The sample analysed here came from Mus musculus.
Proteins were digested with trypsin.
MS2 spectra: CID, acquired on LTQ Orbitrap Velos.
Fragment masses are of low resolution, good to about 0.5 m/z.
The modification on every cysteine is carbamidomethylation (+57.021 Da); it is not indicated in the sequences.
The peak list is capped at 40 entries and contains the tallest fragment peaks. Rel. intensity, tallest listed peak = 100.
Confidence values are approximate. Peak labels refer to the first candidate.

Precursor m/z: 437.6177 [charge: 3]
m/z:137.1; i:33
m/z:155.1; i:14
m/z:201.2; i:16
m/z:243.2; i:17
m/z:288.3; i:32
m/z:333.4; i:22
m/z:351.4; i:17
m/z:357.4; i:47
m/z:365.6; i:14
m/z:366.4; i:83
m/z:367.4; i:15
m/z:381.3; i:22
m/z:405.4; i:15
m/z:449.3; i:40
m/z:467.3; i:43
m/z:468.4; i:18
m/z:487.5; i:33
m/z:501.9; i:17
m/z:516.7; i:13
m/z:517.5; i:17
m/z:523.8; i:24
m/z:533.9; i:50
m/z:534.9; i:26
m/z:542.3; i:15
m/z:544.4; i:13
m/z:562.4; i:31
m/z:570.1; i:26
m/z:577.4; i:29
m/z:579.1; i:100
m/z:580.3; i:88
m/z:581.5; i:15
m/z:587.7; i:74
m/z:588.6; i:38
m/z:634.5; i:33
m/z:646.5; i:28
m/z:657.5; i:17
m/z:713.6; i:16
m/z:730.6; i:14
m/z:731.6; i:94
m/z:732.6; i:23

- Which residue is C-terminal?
  It is lysine (K).

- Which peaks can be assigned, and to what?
  y1 +K(+8): 155.1
y3 +PV: 351.4
y4 +K(+8): 487.5
y5 +F: 634.5
y6 +P: 731.6
y6²⁺: 366.4
y9²⁺ +TTL: 523.8
y10²⁺ +Q: 587.7
b4: 467.3
b10²⁺: 579.1
y1-H2O: 137.1
y3-H2O: 333.4
b4-H2O: 449.3
b10-H2O²⁺: 570.1
b4 13C: 468.4
y6 13C: 732.6

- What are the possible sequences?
  K(+8)QTTLPFK(+8)PVK(+8)
Reliability: 99%

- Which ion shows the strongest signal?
  m/z 579.1 is assigned as b10²⁺, that is, the first 10 residues (KQTTLPFKPV), charge 2+.

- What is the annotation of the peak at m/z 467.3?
  You are looking at b4 at m/z 467.3, which corresponds to the first 4 residues (KQTT), charge 1+.

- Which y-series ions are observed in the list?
  y1, y3, y4, y5, y6, y9 and y10.

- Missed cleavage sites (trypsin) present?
  No, none.